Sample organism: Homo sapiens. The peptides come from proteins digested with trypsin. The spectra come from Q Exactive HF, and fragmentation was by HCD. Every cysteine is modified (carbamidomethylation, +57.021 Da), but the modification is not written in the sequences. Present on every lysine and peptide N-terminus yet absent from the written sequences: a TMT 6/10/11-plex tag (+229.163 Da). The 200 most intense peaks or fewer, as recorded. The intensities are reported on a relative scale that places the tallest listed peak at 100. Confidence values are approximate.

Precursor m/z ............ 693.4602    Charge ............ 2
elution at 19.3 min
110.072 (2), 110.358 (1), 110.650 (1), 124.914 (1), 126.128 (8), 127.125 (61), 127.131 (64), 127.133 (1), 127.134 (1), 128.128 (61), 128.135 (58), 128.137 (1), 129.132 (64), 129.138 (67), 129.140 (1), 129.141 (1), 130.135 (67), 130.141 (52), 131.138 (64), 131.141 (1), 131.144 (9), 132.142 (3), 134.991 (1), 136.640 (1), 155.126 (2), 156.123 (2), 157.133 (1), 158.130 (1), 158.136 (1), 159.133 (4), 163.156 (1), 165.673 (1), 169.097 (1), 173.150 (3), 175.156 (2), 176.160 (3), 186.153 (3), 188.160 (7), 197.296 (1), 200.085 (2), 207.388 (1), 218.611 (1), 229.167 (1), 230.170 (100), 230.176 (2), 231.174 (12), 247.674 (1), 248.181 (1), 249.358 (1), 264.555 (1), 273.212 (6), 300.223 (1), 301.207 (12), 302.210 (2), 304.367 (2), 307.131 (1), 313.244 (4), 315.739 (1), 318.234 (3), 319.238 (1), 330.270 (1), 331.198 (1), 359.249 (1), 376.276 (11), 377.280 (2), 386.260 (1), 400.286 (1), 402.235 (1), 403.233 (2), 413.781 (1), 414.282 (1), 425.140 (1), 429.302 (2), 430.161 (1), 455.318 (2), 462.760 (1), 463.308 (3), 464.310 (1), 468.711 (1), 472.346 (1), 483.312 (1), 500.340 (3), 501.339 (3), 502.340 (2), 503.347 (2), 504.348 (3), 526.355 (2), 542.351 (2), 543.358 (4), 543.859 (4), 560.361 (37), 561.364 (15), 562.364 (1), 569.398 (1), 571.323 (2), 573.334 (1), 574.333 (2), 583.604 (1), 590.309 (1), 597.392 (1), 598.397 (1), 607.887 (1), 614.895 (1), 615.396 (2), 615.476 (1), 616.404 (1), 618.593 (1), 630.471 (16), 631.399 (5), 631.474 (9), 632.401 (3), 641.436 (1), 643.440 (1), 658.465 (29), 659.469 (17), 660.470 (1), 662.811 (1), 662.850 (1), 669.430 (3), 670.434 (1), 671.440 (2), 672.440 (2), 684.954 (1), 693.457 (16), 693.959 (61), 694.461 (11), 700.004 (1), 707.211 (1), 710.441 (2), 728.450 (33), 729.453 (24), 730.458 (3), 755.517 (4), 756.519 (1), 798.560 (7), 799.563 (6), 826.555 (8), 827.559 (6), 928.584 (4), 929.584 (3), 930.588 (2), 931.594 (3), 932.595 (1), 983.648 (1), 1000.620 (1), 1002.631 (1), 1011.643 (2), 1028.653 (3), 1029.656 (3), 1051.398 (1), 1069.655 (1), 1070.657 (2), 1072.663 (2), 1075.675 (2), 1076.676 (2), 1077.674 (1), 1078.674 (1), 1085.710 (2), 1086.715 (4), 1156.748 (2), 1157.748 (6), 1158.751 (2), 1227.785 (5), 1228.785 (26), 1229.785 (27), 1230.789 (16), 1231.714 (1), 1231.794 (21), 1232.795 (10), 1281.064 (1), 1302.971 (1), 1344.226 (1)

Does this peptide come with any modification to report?
No, there is none to report.

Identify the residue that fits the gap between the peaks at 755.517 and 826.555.
The peaks are 71.038 apart, matching alanine (A) with residue mass 71.037.

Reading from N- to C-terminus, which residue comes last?
K (lysine).

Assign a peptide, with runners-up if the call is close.
AKPAPSK
Probability: 99%

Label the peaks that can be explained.
230.170 is cleaved tag, 129.138 is reporter, 130.135 is reporter, 131.138 is reporter, 129.132 is reporter, 127.131 is reporter, 127.125 is reporter, 128.128 is reporter, 128.135 is reporter, 130.141 is reporter, 560.361 is y3, 728.450 is y5, 658.465 is b2, 729.453 is y5 13C, 659.469 is b2 13C, 693.457 is precursor²⁺, 630.471 is a2, 561.364 is y3 13C, 301.207 is b1, 231.174 is cleaved tag 13C, 376.276 is y1, 131.144 is reporter, 631.474 is a2 13C, 826.555 is b4, 126.128 is reporter, 798.560 is a4, 799.563 is a4 13C, 273.212 is a1, 827.559 is b4 13C, 631.399 is y4, 543.859 is y6²⁺ 13C, 543.358 is y6²⁺, 755.517 is b3, 463.308 is y2, 632.401 is y4 13C, 730.458 is y5 13C2, 132.142 is reporter 13C, 1085.710 is y6, 526.355 is internal KPA, 542.351 is y3-H2O, 302.210 is b1 13C, 710.441 is y5-H2O, 377.280 is y1 13C, 756.519 is b3 13C, 413.781 is b4²⁺, 359.249 is y1-NH3, 562.364 is y3 13C2, 464.310 is y2 13C, 127.134 is reporter, 641.436 is b2-NH3, 660.470 is b2 13C2, 129.141 is reporter, 131.141 is reporter, 129.140 is reporter, 128.137 is reporter, 127.133 is reporter

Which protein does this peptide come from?
Activator of 90 kDa heat shock protein ATPase homolog 1 (AHSA1, O95433), residues 188 to 194.

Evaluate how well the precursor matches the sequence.
The error is +3.4 ppm, given a calculated m/z of 693.4578.

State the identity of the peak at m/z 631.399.
m/z 631.399 represents y4, namely the last 4 residues (APSK), charge 1+.